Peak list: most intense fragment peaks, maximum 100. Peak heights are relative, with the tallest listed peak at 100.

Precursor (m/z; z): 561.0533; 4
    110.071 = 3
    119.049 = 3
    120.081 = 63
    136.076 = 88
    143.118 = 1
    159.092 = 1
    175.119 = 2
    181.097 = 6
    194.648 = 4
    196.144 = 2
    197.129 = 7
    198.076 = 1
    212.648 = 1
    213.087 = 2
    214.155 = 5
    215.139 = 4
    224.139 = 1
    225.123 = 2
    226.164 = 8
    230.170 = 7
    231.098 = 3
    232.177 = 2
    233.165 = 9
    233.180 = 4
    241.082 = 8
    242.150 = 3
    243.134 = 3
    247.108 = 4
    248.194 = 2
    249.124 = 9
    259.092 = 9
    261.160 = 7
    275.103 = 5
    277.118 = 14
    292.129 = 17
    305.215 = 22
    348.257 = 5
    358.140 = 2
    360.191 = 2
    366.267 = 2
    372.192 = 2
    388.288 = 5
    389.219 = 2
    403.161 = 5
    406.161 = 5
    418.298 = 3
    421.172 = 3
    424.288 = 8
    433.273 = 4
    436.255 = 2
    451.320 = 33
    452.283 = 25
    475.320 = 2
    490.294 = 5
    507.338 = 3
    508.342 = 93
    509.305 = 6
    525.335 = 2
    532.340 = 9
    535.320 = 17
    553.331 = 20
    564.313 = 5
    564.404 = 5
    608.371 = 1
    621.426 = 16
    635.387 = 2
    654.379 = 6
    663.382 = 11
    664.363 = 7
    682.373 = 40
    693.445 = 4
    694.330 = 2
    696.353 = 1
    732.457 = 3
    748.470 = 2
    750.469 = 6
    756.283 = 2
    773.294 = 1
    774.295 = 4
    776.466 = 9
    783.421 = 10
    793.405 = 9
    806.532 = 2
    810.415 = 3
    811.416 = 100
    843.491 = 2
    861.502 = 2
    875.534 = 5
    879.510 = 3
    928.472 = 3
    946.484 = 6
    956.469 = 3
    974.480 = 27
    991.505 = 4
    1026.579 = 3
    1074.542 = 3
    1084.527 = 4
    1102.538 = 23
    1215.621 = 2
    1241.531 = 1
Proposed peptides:
* (+304.21)-FTEEYQLFEELGK(+304.21) (firm, 99%)
Modified residues: a TMTpro tag on the N-terminus and a TMTpro tag on K13 | Chemical formula: C92[13C]14H159N17[15N]4O31 | Calculated monoisotopic mass: 2240.1862 Da | Error: -0.9 ppm | Matched intensity: 81% | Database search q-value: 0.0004 | Protein match: Calcium/calmodulin-dependent protein kinase type II subunit alpha (Camk2a, P11275) | Precursor neutral mass: 2240.184 Da
Annotation:
120.081,immonium F
136.076,immonium Y
213.087,TE-18 internal
214.155,QL-28 internal
215.139,EL-28 internal
225.123,EL-18 internal
226.164,y1^2
231.098,TE internal
233.165,LF-28 internal
241.082,EE-18 internal
242.150,QL internal
243.134,EL internal
249.124,FE-28 internal
259.092,EE internal
261.160,LF internal
277.118,FE internal
292.129,YQ internal
305.215,intact tag
389.219,QLF internal
403.161,EYQ-18 internal
406.161,FEE internal
421.172,EYQ internal
424.288,a1
451.320,y1
452.283,b1
508.342,y2
525.335,a2
535.320,b2-18
553.331,b2
621.426,y3
654.379,a3
664.363,b3-18
682.373,b3
732.457,y4-18
750.469,y4
783.421,a4
793.405,b4-18
811.416,b4
861.502,y5-18
879.510,y5
946.484,a5
956.469,b5-18
974.480,b5
1026.579,y6
1074.542,a6
1084.527,b6-18
1102.538,b6
1215.621,b7

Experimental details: organism=Rattus norvegicus. The sample: material: hippocampus; time: aged (70 weeks old at start); tmt mix: ethanol gavage and water gavage rats; fraction: 24. The proteins were cleaved with trypsin. Measurements were performed with Q Exactive HF as the instrument.